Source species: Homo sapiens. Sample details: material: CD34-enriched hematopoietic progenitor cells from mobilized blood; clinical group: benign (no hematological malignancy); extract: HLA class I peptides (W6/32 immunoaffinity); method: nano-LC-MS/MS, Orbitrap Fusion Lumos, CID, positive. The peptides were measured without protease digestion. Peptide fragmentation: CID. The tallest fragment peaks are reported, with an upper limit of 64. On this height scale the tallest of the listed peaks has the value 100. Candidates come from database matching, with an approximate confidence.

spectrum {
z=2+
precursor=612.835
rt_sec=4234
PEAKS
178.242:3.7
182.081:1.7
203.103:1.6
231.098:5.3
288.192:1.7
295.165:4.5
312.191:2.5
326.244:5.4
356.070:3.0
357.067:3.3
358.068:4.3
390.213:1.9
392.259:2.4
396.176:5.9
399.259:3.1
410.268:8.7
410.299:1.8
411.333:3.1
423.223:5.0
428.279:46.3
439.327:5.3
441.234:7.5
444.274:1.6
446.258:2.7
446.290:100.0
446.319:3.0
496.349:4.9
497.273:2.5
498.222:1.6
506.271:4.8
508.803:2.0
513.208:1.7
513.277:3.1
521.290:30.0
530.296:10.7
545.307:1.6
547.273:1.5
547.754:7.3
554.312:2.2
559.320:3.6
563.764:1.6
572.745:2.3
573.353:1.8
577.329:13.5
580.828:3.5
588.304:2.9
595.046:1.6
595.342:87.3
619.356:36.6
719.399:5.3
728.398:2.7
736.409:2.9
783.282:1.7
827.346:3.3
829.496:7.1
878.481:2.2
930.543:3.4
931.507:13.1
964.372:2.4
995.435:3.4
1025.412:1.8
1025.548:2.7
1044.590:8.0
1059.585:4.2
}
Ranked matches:
#1 HASPILPITEF (prob. 0.99)
Monoisotopic mass: 1223.6550 Da; Protein match: Lamina-associated polypeptide 2, isoforms beta/gamma (TMPO, P42167); Position in protein: 304-314; Taxon: Homo sapiens; Residues whose order the peaks leave open: H1-I5, P7-I8
Peak assignments: 312.19 (int. PIT), 396.18 (y3), 441.23 (int. PITE), 506.27 (b5), 521.29 (b10-18(2+)), 530.30 (b10(2+)), 588.30 (y5-18), 619.36 (b6), 719.40 (y6), 829.50 (b8), 930.54 (b9), 1059.59 (b10)